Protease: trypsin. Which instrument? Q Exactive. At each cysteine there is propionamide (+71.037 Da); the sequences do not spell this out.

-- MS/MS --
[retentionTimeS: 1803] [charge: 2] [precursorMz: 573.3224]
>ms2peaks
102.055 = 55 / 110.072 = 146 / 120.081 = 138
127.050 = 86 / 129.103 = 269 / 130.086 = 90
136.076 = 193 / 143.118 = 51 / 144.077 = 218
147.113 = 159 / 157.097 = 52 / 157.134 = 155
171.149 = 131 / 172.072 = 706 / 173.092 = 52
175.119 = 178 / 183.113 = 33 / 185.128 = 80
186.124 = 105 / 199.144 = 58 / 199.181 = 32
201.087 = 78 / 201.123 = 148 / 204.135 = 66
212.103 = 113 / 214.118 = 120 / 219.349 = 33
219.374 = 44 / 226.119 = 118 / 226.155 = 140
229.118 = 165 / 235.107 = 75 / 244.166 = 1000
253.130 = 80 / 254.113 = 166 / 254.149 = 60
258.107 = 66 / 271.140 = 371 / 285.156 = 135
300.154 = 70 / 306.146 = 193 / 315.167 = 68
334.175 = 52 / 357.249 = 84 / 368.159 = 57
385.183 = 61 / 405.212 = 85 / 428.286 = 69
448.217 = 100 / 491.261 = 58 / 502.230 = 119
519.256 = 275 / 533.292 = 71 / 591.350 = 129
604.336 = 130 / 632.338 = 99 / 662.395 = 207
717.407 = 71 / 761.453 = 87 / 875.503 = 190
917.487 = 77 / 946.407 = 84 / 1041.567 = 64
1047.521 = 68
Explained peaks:
y1	147.113
y2	244.166
y3	357.249
y4	428.286
y5	591.350
y7	761.453
y8	875.503
b2	172.072
b3	271.140
b4	385.183
y1-H2O	129.103
y1-NH3	130.086
y2-H2O	226.155
b3-H2O	253.130
b3-NH3	254.113
b4-NH3	368.159
a2	144.077
int GV	157.097
int AI-CO	157.134
int AI	185.128
int VN-CO	186.124
int VN	214.118
int AY	235.107
int NVA	285.156
int AYA	306.146
int VAY	334.175
int VAYA	405.212
int NVAY	448.217
Y immonium	136.076
Putative peptide: NGVNVAYAIPK 0.99
Molecular formula: C52H84N14O15
Theoretical neutral mass: 1144.6241 Da
Precursor mass error: +5.4 ppm
Explained intensity: 61%
Bonds covered: 8 of 10
Precursor neutral mass: 1144.630 Da
Residues whose order the peaks leave open: N1-G2, V5-A6